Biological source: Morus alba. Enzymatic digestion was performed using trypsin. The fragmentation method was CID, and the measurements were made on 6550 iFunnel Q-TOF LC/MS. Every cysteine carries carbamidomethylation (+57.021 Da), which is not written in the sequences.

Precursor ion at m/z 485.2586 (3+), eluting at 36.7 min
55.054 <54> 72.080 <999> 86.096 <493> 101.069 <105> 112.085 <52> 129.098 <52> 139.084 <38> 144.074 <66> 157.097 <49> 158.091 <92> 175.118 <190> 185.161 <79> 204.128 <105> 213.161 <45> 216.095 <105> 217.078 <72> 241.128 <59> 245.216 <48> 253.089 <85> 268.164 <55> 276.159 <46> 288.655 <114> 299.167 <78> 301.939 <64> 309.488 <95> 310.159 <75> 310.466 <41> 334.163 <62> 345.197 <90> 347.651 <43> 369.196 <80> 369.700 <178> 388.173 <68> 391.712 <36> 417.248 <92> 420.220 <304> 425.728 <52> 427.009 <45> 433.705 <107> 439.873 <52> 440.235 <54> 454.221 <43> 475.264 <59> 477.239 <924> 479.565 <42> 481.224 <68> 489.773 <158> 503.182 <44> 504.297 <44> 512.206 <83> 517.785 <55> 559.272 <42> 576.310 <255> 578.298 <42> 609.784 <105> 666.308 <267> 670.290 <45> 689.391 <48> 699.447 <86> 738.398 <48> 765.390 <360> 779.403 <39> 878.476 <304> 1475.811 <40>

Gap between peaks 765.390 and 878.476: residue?
For a gap of 113.086, the match is leucine or isoleucine (L/I), with residue mass 113.084.

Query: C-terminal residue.
R, arginine.

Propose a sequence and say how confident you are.
SQVHDVVLVGGSTR, 0.90

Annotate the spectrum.
175.118 y1 +R; 420.220 y4 +GST; 477.239 y5 +G; 576.310 y6 +V; 288.655 y6 2+; 689.391 y7 +L; 345.197 y7 2+; 216.095 b2 +SQ; 666.308 b6; 765.390 b7 +V; 878.476 b8 +L; 517.785 b10 2+ +VG; 158.091 y1-NH3; 157.097 internal VG; 253.089 internal HD; 72.080 V immonium; 86.096 L/I immonium; 112.085 R-NH3 immonium